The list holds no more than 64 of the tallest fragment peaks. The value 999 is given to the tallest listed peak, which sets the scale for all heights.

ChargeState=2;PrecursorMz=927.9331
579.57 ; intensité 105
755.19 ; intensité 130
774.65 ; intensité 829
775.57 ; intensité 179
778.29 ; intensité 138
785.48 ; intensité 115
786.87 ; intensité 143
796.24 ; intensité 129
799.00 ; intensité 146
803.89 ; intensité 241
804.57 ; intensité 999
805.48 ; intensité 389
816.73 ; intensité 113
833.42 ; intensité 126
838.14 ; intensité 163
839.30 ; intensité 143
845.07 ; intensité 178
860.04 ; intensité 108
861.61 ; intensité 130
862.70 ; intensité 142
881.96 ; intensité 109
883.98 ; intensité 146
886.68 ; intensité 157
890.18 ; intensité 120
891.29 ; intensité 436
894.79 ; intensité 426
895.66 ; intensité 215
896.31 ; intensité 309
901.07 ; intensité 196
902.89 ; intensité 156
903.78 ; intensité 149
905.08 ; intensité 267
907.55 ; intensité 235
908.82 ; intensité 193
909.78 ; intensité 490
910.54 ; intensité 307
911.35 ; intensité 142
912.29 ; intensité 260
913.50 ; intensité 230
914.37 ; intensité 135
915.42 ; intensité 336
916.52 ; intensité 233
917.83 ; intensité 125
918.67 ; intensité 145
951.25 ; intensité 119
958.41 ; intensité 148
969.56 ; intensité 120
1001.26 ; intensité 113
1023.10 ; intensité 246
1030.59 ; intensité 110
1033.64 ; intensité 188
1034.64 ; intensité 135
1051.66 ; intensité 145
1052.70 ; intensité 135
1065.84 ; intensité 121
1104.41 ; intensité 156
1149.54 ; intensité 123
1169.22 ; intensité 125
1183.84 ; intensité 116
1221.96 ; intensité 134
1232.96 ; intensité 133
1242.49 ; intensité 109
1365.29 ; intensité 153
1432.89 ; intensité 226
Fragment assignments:
804.57  y7
805.48  y7 13C
Candidate: FVDENGEM[Oxidation]LPQGVEFK
Certainty: 90%
Mods: oxidation on M8
Theoretical neutral mass: 1853.8506 Da
Precursor error: +0.6 ppm
Explained intensity: 11%
Bonds covered: 1 of 15
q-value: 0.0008
Precursor neutral mass: 1853.852 Da
Residues the ladder does not order: F1-L9, P10-K16

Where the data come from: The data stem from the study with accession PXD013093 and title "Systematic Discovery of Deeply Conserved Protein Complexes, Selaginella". Sample organism: Selaginella moellendorffii. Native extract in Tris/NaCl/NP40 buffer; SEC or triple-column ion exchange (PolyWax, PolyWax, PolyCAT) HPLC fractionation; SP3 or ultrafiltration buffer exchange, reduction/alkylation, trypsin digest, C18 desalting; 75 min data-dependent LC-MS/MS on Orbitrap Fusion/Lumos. Sample conditions: run type: fraction series; material: green tissue; extract: native protein extract, size exclusion chromatography; fraction: SEC fraction 06. Digestion was done with trypsin. For these measurements the instrument was Orbitrap Fusion Lumos. Fragment m/z values are accurate only to about 0.5.